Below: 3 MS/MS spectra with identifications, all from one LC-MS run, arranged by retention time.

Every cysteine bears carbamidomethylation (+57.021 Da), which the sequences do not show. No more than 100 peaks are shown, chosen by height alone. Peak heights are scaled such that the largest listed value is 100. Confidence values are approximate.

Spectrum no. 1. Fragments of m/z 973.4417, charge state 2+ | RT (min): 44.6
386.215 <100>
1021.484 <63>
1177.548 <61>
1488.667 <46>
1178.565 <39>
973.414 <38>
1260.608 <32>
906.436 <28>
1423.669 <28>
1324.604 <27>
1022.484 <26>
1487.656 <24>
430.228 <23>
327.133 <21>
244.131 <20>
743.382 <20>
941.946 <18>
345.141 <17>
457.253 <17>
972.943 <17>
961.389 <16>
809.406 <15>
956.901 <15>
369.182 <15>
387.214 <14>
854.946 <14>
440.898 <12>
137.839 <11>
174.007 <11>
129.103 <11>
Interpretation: ADGTIYM[+15.9949]GVDYTNAAPGGR picked at isotope +1 (very high, 99%)
Fragment annotation: y4 = 386.215; y10 = 1021.484; y12 = 1177.548; y14 iso1 = 1488.667; y9 = 906.436; y14-CH4SO = 1423.669; y13 = 1324.604; y10 iso1 = 1022.484; y14 = 1487.656; b4-H2O = 327.133; y8 = 743.382; b4 = 345.141; y5 = 457.253; p²⁺ = 972.943; y4-NH3 = 369.182; y4 iso1 = 387.214

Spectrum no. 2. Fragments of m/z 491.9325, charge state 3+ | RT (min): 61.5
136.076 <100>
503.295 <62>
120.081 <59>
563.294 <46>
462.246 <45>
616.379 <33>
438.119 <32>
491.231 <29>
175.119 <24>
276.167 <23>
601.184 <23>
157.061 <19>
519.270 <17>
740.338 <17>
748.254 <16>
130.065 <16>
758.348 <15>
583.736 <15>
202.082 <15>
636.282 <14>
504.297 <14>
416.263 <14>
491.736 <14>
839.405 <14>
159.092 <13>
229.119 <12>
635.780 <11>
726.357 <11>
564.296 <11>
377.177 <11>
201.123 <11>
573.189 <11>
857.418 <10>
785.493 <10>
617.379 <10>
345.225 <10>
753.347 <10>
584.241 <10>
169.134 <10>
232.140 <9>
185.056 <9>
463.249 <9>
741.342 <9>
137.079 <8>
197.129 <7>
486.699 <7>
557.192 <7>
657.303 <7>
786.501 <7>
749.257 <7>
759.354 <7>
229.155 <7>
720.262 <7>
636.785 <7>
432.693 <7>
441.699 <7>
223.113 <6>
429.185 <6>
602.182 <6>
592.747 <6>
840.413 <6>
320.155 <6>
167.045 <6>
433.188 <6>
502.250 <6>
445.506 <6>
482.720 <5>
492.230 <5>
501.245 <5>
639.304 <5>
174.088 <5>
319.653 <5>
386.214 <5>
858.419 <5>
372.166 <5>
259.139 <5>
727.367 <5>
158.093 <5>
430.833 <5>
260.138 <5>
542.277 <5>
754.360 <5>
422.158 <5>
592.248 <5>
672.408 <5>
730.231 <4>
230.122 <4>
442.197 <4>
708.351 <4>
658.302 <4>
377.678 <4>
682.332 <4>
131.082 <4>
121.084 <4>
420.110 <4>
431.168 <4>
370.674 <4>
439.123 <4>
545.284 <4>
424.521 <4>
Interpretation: AYHGIDTVISALGR picked at isotope +1 (very high, 99%)
Fragment annotation: imm Y = 136.076; y5 = 503.295; y6 = 616.379; y1 = 175.119; b7-H2O = 740.338; b7 = 758.348; y5 iso1 = 504.297; y4 = 416.263; b8-H2O = 839.405; b8 = 857.418; y6 iso1 = 617.379; y3 = 345.225; y2 = 232.140; b7-H2O iso1 = 741.342; imm Y iso1 = 137.079; b6 = 657.303; b7 iso1 = 759.354; b4 = 429.185; b8-H2O iso1 = 840.413; b8 iso1 = 858.419; b3 = 372.166; y1-NH3 = 158.093; b5 = 542.277; b6 iso1 = 658.302; b7-H2O²⁺ = 370.674

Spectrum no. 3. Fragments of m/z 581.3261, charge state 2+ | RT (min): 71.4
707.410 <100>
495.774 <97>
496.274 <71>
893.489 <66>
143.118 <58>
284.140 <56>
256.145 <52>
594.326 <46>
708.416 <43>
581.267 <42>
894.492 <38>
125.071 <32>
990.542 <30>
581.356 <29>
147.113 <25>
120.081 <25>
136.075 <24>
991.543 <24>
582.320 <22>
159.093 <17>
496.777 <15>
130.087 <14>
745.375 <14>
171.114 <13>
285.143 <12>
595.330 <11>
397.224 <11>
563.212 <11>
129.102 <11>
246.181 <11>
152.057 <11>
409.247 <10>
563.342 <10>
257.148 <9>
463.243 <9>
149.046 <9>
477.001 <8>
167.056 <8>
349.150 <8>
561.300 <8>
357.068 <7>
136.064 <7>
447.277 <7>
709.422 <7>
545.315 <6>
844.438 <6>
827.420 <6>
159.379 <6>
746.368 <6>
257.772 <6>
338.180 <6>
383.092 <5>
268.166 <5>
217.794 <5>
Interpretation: GLPWLGQYVK picked at isotope +1 (very high, 99%)
Fragment annotation: y6 = 707.410; y8²⁺ = 495.774; y8²⁺ iso1 = 496.274; y7 = 893.489; a2 = 143.118; internal PW = 284.140; internal PW-CO = 256.145; y5 = 594.326; y6 iso1 = 708.416; y7 iso1 = 894.492; y8 = 990.542; y1 = 147.113; imm Y = 136.075; y8 iso1 = 991.543; imm W = 159.093; y8²⁺ iso2 = 496.777; y1-NH3 = 130.087; b2 = 171.114; internal PW iso1 = 285.143; y5 iso1 = 595.330; internal LPW = 397.224; y1-H2O = 129.102; y2 = 246.181; y3 = 409.247; internal PW-CO iso1 = 257.148; internal GQY = 349.150; y6 iso2 = 709.422; b3 = 268.166

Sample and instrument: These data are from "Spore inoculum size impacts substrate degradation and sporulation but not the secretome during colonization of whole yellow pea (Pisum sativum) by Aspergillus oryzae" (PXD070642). The study's record names Lathyrus oleraceus and Aspergillus oryzae RIB40. The study asks how spore inoculum size affects solid-state fermentation of whole yellow pea by Aspergillus oryzae, grown for 7 days. Aqueous extracts of colonized peas from different inoculum sizes were compared by secretome proteomics, alongside enzyme assays, colonization, biomass loss and sporulation. Digest: trypsin. Analysis was carried out on Orbitrap Exploris 480.